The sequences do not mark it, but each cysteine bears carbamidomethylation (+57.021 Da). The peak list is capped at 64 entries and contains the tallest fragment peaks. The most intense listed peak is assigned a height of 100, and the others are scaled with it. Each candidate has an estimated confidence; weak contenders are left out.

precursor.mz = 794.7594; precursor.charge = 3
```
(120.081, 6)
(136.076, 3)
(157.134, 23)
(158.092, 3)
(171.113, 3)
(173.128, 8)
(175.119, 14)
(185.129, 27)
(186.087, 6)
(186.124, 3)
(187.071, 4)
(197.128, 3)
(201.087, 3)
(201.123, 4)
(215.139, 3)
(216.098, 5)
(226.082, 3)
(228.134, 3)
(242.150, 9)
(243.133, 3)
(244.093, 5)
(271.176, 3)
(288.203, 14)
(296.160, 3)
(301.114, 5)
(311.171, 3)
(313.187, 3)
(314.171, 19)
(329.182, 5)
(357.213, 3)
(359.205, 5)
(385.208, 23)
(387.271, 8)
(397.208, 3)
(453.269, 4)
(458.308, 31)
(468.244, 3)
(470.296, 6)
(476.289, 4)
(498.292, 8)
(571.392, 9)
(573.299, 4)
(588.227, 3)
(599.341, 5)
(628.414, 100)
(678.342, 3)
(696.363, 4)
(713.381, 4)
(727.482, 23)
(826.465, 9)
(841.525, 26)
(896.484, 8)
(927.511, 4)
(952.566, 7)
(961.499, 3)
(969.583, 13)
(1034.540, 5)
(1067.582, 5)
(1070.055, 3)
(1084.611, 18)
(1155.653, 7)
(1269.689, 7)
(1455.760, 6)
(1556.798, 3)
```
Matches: no peptide assigned
Measured neutral mass: 2381.256 Da

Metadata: Digestion protease: trypsin. Which instrument? Q Exactive HF.